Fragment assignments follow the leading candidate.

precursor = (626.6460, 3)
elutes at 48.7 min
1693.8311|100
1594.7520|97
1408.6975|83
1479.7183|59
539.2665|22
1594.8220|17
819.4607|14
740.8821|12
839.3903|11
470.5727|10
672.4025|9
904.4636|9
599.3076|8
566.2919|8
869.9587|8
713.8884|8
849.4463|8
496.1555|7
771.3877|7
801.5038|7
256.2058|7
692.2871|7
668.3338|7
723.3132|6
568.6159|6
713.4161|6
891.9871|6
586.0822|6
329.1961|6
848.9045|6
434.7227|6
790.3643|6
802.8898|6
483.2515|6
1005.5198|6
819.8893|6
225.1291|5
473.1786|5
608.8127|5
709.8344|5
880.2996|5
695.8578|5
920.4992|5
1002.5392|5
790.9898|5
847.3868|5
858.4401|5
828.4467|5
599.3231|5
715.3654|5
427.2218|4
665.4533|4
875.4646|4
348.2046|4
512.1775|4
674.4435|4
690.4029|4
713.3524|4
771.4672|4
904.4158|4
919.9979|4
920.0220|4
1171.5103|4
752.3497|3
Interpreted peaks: y14 = 1693.8311 | y13 = 1594.7520 | y11 = 1408.6975 | y12 = 1479.7183 | y4 = 539.2665 | a3 = 256.2058 | internal-PDME = 473.1786
Ranking:
#1 ALVDAPDMERIQMNFK, probability 85%
PTMs: none
Elemental formula: C81H132N22O25S2
Calculated monoisotopic mass: 1876.9175 Da
Explained intensity: 51%

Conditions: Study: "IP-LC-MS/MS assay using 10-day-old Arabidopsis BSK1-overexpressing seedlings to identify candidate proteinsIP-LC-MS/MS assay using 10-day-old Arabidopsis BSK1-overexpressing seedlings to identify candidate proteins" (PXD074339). Sample origin: Arabidopsis thaliana. Proteolytic enzyme: trypsin. Peptides were fragmented with CID and the spectra were recorded on timsTOF Pro.